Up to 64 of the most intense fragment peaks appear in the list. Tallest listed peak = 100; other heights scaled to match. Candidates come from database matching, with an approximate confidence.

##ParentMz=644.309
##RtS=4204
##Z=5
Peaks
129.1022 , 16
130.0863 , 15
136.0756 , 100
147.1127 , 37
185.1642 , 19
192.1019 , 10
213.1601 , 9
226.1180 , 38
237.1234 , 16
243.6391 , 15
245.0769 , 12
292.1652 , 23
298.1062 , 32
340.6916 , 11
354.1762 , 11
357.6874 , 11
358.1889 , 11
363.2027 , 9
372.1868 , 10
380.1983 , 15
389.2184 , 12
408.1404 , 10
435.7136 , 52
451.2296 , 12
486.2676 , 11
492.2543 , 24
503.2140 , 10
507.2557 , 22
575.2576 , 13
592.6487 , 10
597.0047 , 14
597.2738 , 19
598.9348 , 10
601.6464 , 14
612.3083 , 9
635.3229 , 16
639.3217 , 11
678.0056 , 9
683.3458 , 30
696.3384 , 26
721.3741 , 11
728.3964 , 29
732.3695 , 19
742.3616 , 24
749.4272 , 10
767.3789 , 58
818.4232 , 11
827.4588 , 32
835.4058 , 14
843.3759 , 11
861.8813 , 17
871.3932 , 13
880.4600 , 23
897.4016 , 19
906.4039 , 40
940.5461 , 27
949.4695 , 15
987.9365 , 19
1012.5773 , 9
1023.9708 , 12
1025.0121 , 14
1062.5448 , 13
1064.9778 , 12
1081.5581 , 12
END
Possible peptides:
1. YTAAHRHFLHSC(cam)DGSAYATMLVELHTTK (prob. 0.90)
Modified residues: carbamidomethylation on C12 | Molecular formula: C141H213N41O42S2 | Theoretical neutral mass: 3216.5233 Da | Explained intensity: 33% | Backbone bonds with an ion: 7 of 27 | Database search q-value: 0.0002 | Source protein: Golgi to ER traffic protein 4 homolog (LOC113492173, A0A7E5VAL3) | Organism: Trichoplusia ni | Neutral mass: 3216.509 Da | Residues the ladder does not order: Y1-A16, A18-M20, E23-L24, H25-T27
Matched peaks: 129.1022 y1-H2O | 130.0863 y1-NH3 | 136.0756 Imm-Y | 147.1127 y1 | 237.1234 a2 | 243.6391 y4++ | 486.2676 y4 | 728.3964 y6 | 827.4588 y7 | 861.8813 b15-H2O++ | 897.4016 b16-H2O++ | 906.4039 b16++ | 940.5461 y8 | 987.9365 b17++ | 1064.9778 b19-H2O++

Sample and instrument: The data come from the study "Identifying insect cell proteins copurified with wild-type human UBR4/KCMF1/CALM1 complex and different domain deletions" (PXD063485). The analysed material came from Trichoplusia ni. The sample: strain: High Five cells; material: purified recombinant human UBR4/KCMF1/CALM1 complex with copurified insect proteins; extract: HisTrap affinity and size-exclusion purification. Digestion of the proteins employed trypsin. The measurements used Orbitrap Exploris 480 as the mass spectrometer and HCD for fragmentation.